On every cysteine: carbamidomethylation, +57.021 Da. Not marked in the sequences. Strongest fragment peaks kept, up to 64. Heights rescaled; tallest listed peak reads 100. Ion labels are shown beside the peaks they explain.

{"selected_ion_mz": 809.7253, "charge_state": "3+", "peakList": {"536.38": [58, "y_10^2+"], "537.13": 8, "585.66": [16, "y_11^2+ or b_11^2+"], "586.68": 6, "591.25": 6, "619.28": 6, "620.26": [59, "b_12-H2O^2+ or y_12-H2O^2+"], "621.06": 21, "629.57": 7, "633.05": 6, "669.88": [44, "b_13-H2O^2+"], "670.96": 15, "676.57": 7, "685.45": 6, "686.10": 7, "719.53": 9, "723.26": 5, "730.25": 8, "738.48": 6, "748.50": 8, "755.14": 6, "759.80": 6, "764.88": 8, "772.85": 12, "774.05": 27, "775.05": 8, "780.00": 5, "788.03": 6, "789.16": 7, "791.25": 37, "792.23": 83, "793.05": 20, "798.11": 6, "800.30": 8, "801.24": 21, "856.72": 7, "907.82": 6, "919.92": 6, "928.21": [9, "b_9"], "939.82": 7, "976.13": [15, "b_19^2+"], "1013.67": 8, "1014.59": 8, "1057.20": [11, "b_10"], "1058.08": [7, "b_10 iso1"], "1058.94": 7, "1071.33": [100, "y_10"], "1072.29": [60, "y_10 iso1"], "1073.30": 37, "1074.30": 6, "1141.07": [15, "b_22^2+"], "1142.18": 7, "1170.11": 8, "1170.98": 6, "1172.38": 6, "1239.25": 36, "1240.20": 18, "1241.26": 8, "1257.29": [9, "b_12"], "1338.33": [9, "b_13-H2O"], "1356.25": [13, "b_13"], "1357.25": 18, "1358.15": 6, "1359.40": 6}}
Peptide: TGYTGEDGFEISVPAENALDLTK (90%)
Calculated monoisotopic mass: 2426.1489 Da | Mass error: +2.1 ppm | Explained intensity: 41% | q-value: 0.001 | Species: Ceratopteris richardii | Stretches of unproven order: T1-F9, I11-S12, P14-L19, D20-T22

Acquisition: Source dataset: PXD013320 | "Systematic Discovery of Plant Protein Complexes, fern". Species of origin: Ceratopteris richardii. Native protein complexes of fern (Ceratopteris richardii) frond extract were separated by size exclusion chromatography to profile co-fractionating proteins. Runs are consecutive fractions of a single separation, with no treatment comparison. The sample: run type: fraction series; material: frond extract; extract: native extract, size exclusion chromatography. Proteins were proteolysed with trypsin. The data come from Orbitrap Fusion. The fragment scans are low resolution (about ±0.5 m/z).